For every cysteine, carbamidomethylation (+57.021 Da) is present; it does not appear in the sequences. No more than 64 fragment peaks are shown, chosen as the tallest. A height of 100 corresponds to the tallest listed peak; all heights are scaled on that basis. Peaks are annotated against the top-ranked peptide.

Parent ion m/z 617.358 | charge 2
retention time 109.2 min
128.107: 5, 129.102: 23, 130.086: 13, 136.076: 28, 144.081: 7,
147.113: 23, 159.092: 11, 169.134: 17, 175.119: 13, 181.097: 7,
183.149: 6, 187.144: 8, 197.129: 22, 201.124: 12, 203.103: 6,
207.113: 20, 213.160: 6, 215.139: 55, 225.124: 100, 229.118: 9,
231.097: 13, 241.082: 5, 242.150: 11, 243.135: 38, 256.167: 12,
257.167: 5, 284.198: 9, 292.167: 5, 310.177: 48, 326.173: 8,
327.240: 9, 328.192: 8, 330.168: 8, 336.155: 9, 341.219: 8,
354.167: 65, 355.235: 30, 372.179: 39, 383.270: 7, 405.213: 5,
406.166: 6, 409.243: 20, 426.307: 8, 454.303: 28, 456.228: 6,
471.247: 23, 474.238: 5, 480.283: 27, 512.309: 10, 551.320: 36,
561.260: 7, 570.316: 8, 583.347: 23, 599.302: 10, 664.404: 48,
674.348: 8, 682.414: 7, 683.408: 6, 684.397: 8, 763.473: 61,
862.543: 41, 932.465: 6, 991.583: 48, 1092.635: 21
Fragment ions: y1 +K at 147.113; y2 +Y at 310.177; y3 +V at 409.243; y4 +A at 480.283; y5 +A at 551.320; y6 +L at 664.404; y7 +V at 763.473; y8 +V at 862.543; y9 +E at 991.583; y10 +T at 1092.635; b2 +[+42.0106]-VT at 243.135; b3 +E at 372.179; b4 +V at 471.247; b5 +V at 570.316; y1-H2O at 129.102; y1-NH3 at 130.086; y2-H2O at 292.167; b2-H2O at 225.124; b3-H2O at 354.167; a2 at 215.139; internal EV-CO at 201.124; internal TE-CO at 203.103; internal VL at 213.160; internal EV at 229.118; internal TE at 231.097; internal AAV at 242.150; internal LAA at 256.167; internal VLA at 284.198; internal TEV at 330.168; internal VLAA at 355.235; internal AAVY at 405.213; imm(Y) at 136.076
Ranking:
- [+42.0106]-VTEVVLAAVYK 0.90
Mods: acetylation on the N-terminus | Chemical formula: C58H96N12O17 | Monoisotopic mass: 1232.7016 Da | Matched intensity: 74% | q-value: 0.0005 | Observed mass: 1232.701 Da | Residues the ladder does not order: none

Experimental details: Sample species: Bombyx mori. The proteins were cleaved with trypsin. How were the spectra acquired? On Orbitrap Exploris 480, using HCD.